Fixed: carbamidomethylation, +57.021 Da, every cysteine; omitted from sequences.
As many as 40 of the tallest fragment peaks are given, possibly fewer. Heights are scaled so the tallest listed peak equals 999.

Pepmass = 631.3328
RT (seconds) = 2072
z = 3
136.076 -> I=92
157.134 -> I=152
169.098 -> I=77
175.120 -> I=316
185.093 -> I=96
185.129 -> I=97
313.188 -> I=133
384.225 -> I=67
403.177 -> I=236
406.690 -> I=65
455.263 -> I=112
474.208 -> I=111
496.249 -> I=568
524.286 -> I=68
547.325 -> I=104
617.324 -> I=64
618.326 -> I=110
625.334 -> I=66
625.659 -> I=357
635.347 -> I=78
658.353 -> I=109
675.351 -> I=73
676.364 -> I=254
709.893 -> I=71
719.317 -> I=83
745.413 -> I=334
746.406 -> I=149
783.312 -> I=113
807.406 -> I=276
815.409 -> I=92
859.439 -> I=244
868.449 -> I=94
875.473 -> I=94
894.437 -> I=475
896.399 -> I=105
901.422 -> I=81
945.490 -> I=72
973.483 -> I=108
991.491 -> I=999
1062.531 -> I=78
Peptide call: RMDAPTSAAVTRAFLER (fairly high)
Modified residues: none; Theoretical neutral mass: 1890.9734 Da; Precursor error: +1.7 ppm; Cleavages seen: 6 of 16; Measured neutral mass: 1890.977 Da
Fragment ions: 625.659 (p-NH3+++) | 745.413 (y14++) | 175.120 (y1) | 859.439 (b16++) | 403.177 (b3) | 618.326 (y5-NH3) | 868.449 (y16++) | 875.473 (y7-NH3) | 901.422 (b9) | 635.347 (y5) | 709.893 (y13++) | 625.334 (p-H2O+++) | 406.690 (b8-H2O++)

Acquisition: The sample material stems from Homo sapiens. Enzyme: trypsin. For these spectra the fragmentation method was HCD.